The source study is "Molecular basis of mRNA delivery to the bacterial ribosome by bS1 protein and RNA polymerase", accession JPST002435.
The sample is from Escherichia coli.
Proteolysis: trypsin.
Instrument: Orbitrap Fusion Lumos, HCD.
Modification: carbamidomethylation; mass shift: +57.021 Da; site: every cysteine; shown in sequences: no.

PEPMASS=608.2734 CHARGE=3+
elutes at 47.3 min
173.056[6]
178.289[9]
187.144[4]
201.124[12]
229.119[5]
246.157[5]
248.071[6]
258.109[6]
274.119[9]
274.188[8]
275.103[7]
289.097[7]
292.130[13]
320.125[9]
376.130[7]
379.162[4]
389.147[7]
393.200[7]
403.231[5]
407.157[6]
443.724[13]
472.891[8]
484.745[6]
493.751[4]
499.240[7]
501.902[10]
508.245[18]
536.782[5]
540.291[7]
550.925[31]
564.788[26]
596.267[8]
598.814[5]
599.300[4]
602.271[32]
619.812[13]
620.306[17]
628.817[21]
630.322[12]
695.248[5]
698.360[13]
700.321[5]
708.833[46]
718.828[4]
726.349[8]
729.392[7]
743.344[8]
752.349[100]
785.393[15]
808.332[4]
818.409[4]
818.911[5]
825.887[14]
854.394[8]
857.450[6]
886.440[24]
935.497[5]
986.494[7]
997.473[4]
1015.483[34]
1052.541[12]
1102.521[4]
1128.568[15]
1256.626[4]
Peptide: N[+0.9840]GFSCQIETSGTHEVR
ID confidence: very high, 99%
Other possibilities: none in contention
Mods: deamidation on N1; Error: +1.8 ppm; Bonds covered: 13 of 15; Taxon: Escherichia coli; Observed mass: 1821.798 Da; Stretches of unproven order: G11-T12, V15-R16
Peak identities: 173.06: b2, 201.12: internal EV-CO, 229.12: internal EV, 248.07: internal SC, 274.19: y2, 289.10: internal CQ, 292.13: a3, 320.13: b3, 376.13: internal SCQ, 379.16: a4, 389.15: b4-H2O, 393.20: y7^2, 403.23: y3, 407.16: b4, 443.72: y8^2, 499.24: y9-H2O^2, 501.90: y13^3, 508.25: y9^2, 540.29: y4, 550.93: y14^3, 564.79: y10^2, 602.27: p-H2O^3, 619.81: y11-H2O^2, 620.31: y11-NH3^2, 628.82: y11^2, 695.25: b6, 698.36: y6, 700.32: y12-NH3^2, 708.83: y12^2, 743.34: y13-H2O^2, 752.35: y13^2, 785.39: y7, 808.33: b7, 825.89: y14^2, 854.39: y15^2, 886.44: y8, 997.47: y9-H2O, 1015.48: y9, 1128.57: y10, 1256.63: y11